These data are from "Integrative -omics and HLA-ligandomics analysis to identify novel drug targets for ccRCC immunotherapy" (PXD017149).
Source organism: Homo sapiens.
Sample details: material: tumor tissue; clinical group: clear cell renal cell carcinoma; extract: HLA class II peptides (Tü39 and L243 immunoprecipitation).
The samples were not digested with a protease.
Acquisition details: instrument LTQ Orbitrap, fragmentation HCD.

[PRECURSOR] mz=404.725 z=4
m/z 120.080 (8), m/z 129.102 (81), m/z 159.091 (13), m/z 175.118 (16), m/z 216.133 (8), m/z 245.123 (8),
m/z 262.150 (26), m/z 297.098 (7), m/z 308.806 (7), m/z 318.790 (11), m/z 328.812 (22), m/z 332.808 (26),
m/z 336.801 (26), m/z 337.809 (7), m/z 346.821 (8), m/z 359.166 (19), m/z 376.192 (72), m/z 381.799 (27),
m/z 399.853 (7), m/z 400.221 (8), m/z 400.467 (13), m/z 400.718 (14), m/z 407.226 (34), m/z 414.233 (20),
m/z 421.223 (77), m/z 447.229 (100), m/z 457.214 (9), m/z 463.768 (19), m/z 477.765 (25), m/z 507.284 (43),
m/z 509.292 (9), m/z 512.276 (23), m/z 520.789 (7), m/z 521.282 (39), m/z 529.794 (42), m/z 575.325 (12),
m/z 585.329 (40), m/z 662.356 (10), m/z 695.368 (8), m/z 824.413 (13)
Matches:
1. NRRVWELSKANSR, very strong
PTMs: none
Formula: C68H114N26O20
Calculated monoisotopic mass: 1614.8703 Da
Cleavages seen: 7 of 12
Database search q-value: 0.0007
Protein: Antithrombin-III (SERPINC1, P01008)
Protein positions: 77-89
Species: Homo sapiens
Precursor neutral mass: 1614.871 Da
Fragment annotation:
m/z 120.080 (8) <?>, m/z 129.102 (81) <?>, m/z 159.091 (13) <Imm-W>, m/z 175.118 (16) <y1>, m/z 216.133 (8) <internal SK>, m/z 245.123 (8) <y2-17>,
m/z 262.150 (26) <y2>, m/z 297.098 (7) <?>, m/z 308.806 (7) <?>, m/z 318.790 (11) <?>, m/z 328.812 (22) <?>, m/z 332.808 (26) <?>,
m/z 336.801 (26) <?>, m/z 337.809 (7) <?>, m/z 346.821 (8) <?>, m/z 359.166 (19) <y3-17>, m/z 376.192 (72) <y3>, m/z 381.799 (27) <?>,
m/z 399.853 (7) <?>, m/z 400.221 (8) <precursor-18(4+)>, m/z 400.467 (13) <precursor-17(4+)>, m/z 400.718 (14) <precursor-17(4+) M+1>, m/z 407.226 (34) <?>, m/z 414.233 (20) <b10(3+)>,
m/z 421.223 (77) <b6(2+)>, m/z 447.229 (100) <y4>, m/z 457.214 (9) <?>, m/z 463.768 (19) <?>, m/z 477.765 (25) <b7(2+)>, m/z 507.284 (43) <?>,
m/z 509.292 (9) <b4-17>, m/z 512.276 (23) <b8-18(2+)>, m/z 520.789 (7) <?>, m/z 521.282 (39) <b8(2+)>, m/z 529.794 (42) <?>, m/z 575.325 (12) <y5>,
m/z 585.329 (40) <b9(2+)>, m/z 662.356 (10) <y6>, m/z 695.368 (8) <b5-17>, m/z 824.413 (13) <b6-17>